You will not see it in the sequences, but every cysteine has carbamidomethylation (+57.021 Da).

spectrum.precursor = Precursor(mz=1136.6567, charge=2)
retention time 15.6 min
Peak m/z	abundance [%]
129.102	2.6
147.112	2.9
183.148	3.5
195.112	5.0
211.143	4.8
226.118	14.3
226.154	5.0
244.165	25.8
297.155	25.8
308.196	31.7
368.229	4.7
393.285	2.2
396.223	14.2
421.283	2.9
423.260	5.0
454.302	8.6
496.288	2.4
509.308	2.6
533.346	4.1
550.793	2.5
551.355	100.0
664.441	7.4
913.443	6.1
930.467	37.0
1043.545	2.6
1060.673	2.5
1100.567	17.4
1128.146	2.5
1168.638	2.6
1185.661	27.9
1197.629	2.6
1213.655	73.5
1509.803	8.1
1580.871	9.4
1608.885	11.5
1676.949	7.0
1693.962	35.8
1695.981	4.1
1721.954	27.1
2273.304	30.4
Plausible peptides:
1. RPLEATFDLGIPQAVLPPLPK, high
Modifications: none
Elemental formula: C107H174N26O28
Explained intensity: 89%
Bonds covered: 11 of 20
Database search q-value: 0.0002
Fragment matches: 147.112 y1, 244.165 y2, 454.302 y4, 551.355 y5, 664.441 y6, 496.288 b4, 930.467 b8, 1043.545 b9, 1100.567 b10, 550.793 b10++, 1213.655 b11, 1509.803 b14, 1608.885 b15, 1721.954 b16, 129.102 y1-H2O, 226.154 y2-H2O, 913.443 b8-NH3, 1185.661 a11, 1580.871 a15, 1693.962 a16, 1128.146 parent-NH3++, 183.148 int. PL-CO, 195.112 int. PP, 211.143 int. PL, 226.118 int. PQ, 297.155 int. PQA, 308.196 int. LPP, 396.223 int. GIPQ, 421.283 int. LPPL, 509.308 int. PQAVL

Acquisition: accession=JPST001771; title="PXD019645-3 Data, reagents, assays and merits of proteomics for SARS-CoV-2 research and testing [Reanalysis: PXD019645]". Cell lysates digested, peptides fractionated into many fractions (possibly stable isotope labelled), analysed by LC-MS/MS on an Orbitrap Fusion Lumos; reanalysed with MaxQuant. Recorded for this sample: material: cells. The protein sample was treated with trypsin for digestion. The spectra were recorded on Orbitrap Fusion Lumos.